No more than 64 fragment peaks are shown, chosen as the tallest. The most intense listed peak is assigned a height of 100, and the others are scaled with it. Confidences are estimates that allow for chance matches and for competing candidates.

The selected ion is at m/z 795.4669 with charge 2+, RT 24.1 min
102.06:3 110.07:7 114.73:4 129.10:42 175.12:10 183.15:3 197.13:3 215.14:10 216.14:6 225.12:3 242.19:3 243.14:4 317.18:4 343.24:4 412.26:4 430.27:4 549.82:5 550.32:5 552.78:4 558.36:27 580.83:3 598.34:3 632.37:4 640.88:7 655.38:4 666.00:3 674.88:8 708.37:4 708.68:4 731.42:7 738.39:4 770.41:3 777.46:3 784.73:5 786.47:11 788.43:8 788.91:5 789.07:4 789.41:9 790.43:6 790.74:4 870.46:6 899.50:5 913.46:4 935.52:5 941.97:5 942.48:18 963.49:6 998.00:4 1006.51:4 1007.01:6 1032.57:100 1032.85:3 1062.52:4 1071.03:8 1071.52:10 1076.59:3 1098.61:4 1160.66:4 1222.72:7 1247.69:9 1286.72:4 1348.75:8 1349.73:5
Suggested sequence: KLTSKPFGVNVMLR
Assignment confidence: almost certain, 99%
PTMs: none
Formula: C72H124N20O18S
Monoisotopic mass: 1588.9123 Da
Mass error: +4.4 ppm
Bond coverage: 7 of 13
From protein: Probable nitronate monooxygenase (SAMN02745219_01236, A0A1M6EL38)
Measured neutral mass: 1588.919 Da
Order taken from the database: K1-L2, F7-G8, V9-L13
What each peak is:
102.06 3 n/a
110.07 7 n/a
114.73 4 n/a
129.10 42 n/a
175.12 10 y1
183.15 3 n/a
197.13 3 int LT-H2O
215.14 10 int LT
216.14 6 int SK
225.12 3 n/a
242.19 3 b2
243.14 4 n/a
317.18 4 int TSK
343.24 4 b3
412.26 4 b4-H2O
430.27 4 b4
549.82 5 n/a
550.32 5 n/a
552.78 4 n/a
558.36 27 b5
580.83 3 y10^2+
598.34 3 n/a
632.37 4 n/a
640.88 7 n/a
655.38 4 n/a
666.00 3 n/a
674.88 8 y12^2+
708.37 4 n/a
708.68 4 n/a
731.42 7 y6
738.39 4 n/a
770.41 3 n/a
777.46 3 n/a
784.73 5 n/a
786.47 11 p-H2O^2+
788.43 8 n/a
788.91 5 n/a
789.07 4 n/a
789.41 9 n/a
790.43 6 n/a
790.74 4 n/a
870.46 6 n/a
899.50 5 n/a
913.46 4 n/a
935.52 5 y8
941.97 5 n/a
942.48 18 n/a
963.49 6 n/a
998.00 4 n/a
1006.51 4 n/a
1007.01 6 n/a
1032.57 100 y9
1032.85 3 n/a
1062.52 4 n/a
1071.03 8 n/a
1071.52 10 n/a
1076.59 3 n/a
1098.61 4 n/a
1160.66 4 y10
1222.72 7 n/a
1247.69 9 y11
1286.72 4 n/a
1348.75 8 y12
1349.73 5 n/a

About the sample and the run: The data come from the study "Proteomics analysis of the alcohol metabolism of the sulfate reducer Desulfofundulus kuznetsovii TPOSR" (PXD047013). Material from Desulfofundulus sp. TPOSR was analysed. Peptides were generated by digestion with trypsin. Acquired on Orbitrap Exploris 480 with HCD.